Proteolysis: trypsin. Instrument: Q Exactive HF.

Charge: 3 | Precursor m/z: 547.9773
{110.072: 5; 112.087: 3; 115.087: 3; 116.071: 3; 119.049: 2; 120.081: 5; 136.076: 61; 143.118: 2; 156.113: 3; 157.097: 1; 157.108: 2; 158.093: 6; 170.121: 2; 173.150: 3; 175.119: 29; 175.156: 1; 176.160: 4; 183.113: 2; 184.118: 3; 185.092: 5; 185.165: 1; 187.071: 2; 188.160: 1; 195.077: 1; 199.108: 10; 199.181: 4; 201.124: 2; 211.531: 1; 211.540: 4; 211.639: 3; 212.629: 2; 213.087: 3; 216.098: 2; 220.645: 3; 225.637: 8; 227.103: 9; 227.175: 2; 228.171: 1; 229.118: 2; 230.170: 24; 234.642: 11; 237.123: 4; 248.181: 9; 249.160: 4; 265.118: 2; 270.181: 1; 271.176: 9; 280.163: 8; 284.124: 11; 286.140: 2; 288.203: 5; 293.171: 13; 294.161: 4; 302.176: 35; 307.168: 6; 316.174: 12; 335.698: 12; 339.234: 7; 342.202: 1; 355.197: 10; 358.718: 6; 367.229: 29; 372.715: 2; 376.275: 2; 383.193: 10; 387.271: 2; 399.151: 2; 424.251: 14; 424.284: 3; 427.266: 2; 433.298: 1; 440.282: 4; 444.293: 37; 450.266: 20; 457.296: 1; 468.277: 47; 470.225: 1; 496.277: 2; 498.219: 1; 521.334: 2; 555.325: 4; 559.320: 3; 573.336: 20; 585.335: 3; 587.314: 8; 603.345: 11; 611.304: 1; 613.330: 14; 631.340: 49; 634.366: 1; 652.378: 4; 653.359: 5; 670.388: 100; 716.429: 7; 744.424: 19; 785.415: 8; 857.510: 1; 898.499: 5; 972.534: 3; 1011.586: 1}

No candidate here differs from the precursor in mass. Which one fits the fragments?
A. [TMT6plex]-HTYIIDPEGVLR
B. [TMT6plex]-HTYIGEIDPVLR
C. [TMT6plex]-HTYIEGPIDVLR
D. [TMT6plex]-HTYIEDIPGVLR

A, sequence [TMT6plex]-HTYIIDPEGVLR.

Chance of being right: 99%
Peak annotations: 175.119 = y1, 288.203 = y2, 387.271 = y3, 444.293 = y4, 573.336 = y5, 670.388 = y6, 335.698 = y6(2+), 785.415 = y7, 898.499 = y8, 1011.586 = y9, 367.229 = b1, 184.118 = b1(2+), 468.277 = b2, 234.642 = b2(2+), 631.340 = b3, 316.174 = b3(2+), 744.424 = b4, 372.715 = b4(2+), 857.510 = b5, 972.534 = b6, 157.108 = y1-H2O, 158.093 = y1-NH3, 271.176 = y2-NH3, 427.266 = y4-NH3, 555.325 = y5-H2O, 652.378 = y6-H2O, 653.359 = y6-NH3, 450.266 = b2-H2O, 225.637 = b2-H2O(2+), 613.330 = b3-H2O, 307.168 = b3-H2O(2+), 339.234 = a1, 440.282 = a2, 603.345 = a3, 716.429 = a4, 157.097 = int GV, 185.092 = int DP-CO, 187.071 = int EG, 199.108 = int PE-CO, 199.181 = int II-CO, 201.124 = int ID-CO, 213.087 = int DP, 227.103 = int PE, 227.175 = int II, 229.118 = int ID, 237.123 = int TY-CO, 265.118 = int TY, 270.181 = int GVL, 284.124 = int PEG, 286.140 = int EGV, 342.202 = int IID, 383.193 = int PEGV, 399.151 = int DPEG, 496.277 = int PEGVL, 110.072 = immonium H, 112.087 = immonium R-NH3, 136.076 = immonium Y, 230.170 = tag ion